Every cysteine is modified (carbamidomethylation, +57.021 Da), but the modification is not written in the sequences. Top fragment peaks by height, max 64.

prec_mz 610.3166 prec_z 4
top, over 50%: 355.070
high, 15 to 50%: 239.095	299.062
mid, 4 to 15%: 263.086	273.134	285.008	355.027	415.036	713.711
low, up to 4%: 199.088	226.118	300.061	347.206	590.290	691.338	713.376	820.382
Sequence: NWNELIRPEKPQIETGADATR (0.90)
Modifications: none; Calculated monoisotopic mass: 2437.2350 Da; Mass error: +0.9 ppm; Matched intensity: 12%; Cleavages seen: 5 of 20; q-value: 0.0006; Protein: DNA-directed RNA polymerase subunit alpha (rpoA, B8H4F8); Position in protein: 5-25; Taxon: Caulobacter vibrioides
Fragment assignments:
mz,ion
347.206,y(3)
590.290,y(6)
691.338,y(7)
820.382,y(8)
713.376,y(19)(3+)
273.134,a(2)

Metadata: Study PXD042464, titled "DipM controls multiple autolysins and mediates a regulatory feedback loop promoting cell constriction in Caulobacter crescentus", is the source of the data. Sample from Caulobacter vibrioides. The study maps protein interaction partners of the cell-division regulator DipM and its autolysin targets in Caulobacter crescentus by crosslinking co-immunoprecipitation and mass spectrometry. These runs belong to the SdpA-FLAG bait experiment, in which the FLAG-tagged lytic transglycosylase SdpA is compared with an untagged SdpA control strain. The sample: strain: NA1000 derivative; material: cells; extract: anti-FLAG co-immunoprecipitation after formaldehyde crosslinking. The digesting enzyme was trypsin. Fragmentation by HCD; spectra measured on Q Exactive Plus.